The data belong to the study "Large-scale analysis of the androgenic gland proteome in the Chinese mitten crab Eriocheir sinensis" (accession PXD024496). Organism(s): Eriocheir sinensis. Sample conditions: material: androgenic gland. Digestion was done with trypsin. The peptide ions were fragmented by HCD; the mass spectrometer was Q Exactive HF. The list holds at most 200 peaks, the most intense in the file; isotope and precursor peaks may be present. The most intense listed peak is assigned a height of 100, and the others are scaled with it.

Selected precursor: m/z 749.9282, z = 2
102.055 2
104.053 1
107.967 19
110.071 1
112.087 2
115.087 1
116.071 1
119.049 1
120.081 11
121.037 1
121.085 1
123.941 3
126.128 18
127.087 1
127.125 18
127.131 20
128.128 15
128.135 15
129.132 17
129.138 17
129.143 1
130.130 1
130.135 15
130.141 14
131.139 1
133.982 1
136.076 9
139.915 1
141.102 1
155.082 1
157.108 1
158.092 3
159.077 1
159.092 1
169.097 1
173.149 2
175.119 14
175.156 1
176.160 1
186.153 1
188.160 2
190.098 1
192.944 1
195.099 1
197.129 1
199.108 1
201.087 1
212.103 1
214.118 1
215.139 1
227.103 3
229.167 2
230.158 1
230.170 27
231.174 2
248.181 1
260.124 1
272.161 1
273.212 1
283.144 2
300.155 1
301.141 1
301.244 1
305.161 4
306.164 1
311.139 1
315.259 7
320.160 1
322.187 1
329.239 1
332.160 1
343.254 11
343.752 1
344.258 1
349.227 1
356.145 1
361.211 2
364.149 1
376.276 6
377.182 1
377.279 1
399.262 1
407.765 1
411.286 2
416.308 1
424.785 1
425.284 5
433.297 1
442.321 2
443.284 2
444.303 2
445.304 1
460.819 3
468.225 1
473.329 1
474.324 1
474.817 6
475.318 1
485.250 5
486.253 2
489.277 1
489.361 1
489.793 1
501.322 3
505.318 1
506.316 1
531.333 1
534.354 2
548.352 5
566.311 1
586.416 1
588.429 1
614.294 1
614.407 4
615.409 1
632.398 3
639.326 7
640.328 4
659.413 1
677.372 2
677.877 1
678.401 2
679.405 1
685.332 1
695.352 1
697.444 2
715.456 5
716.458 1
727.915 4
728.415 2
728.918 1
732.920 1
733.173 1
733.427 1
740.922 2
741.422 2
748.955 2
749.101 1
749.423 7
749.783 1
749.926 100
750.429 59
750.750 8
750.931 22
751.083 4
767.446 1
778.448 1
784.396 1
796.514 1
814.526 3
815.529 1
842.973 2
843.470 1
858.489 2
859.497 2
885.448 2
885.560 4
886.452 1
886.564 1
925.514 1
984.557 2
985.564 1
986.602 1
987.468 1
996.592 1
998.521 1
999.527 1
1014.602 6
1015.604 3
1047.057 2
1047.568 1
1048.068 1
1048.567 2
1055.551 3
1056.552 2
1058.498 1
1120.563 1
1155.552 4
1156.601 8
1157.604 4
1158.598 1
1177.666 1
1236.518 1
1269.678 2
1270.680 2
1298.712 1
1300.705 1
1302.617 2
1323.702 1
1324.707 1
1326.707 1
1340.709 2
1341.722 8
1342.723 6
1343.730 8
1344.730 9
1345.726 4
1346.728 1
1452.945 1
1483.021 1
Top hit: [TMT6plex]-LTGLTVAEYFR, 99%
Bond coverage: 10 of 10
Observed mass: 1497.842 Da
Fragment annotation:
175.119 y1
322.187 y2
485.250 y3
614.294 y4
685.332 y5
784.396 y6
885.448 y7
998.521 y8
1055.551 y9
1156.601 y10
343.254 b1
444.303 b2
501.322 b3
614.407 b4
715.456 b5
814.526 b6
885.560 b7
1014.602 b8
1177.666 b9
157.108 y1-H2O
158.092 y1-NH3
305.161 y2-NH3
468.225 y3-NH3
697.444 b5-H2O
796.514 b6-H2O
996.592 b8-H2O
315.259 a1
416.308 a2
473.329 a3
586.416 a4
986.602 a8
740.922 parent-H2O++
749.926 parent++
272.161 internal-TGL
300.155 internal-VAE
364.149 internal-AEY
102.055 imm(E)
112.087 imm(R-NH3)
120.081 imm(F)
136.076 imm(Y)
230.170 tag ion
126.128 reporter
127.125 reporter
127.131 reporter
128.128 reporter
128.135 reporter
129.132 reporter
129.138 reporter
129.143 reporter
130.130 reporter
130.135 reporter
130.141 reporter
131.139 reporter
121.085 imm(F) iso1
231.174 tag ion iso1
306.164 y2-NH3 iso1
344.258 b1 iso1
445.304 b2 iso1
486.253 y3 iso1
615.409 b4 iso1
716.458 b5 iso1
741.422 parent-H2O++ iso1
750.429 parent++ iso1
750.931 parent++ iso2
815.529 b6 iso1
886.452 y7 iso1
886.564 b7 iso1
999.527 y8 iso1
1015.604 b8 iso1
1056.552 y9 iso1
1157.604 y10 iso1
1158.598 y10 iso2